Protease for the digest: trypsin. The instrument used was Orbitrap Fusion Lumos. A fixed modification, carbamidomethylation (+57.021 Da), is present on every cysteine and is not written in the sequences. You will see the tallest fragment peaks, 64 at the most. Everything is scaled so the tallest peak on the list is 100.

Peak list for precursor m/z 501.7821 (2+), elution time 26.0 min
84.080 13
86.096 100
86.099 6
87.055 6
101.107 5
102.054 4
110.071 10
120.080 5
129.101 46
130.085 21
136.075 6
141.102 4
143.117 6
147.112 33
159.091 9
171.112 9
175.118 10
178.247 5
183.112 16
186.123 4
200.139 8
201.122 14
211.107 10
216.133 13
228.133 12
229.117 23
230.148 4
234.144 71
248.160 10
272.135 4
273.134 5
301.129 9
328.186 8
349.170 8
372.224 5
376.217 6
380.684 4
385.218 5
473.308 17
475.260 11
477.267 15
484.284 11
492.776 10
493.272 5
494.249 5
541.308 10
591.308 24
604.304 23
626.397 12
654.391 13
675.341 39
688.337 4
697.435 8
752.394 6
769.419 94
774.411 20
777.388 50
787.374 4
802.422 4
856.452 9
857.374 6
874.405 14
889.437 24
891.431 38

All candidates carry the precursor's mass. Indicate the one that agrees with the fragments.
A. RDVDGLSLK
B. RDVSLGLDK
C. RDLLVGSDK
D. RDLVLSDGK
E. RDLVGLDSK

E
b and y ions matched to peaks: 3 for A, 3 for B, 6 for C, 5 for D and 10 for E.

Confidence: almost certain
Assigned peaks: 86.096 is Imm-L/I, 769.419 is b7, 234.144 is y2, 129.101 is y1-H2O, 147.112 is y1, 130.085 is y1-NH3, 654.391 is b6, 216.133 is y2-H2O, 84.080 is Imm-K-NH3, 626.397 is a6, 484.284 is b4, 492.776 is parent-H2O(2+), 541.308 is b5, 856.452 is b8, 171.112 is int. GL, 349.170 is y3, 752.394 is b7-NH3, 143.117 is int. GL-CO, 493.272 is parent-NH3(2+), 101.107 is Imm-K, 385.218 is b3, 272.135 is b2
Probably co-isolated: IDVAESNVR, 2+, precursor 501.76. Ions: 175.118 is y1, 229.117 is b2, 328.186 is b3, 475.260 is y4, 604.304 is y5, 675.341 is y6, 774.411 is y7, 889.437 is y8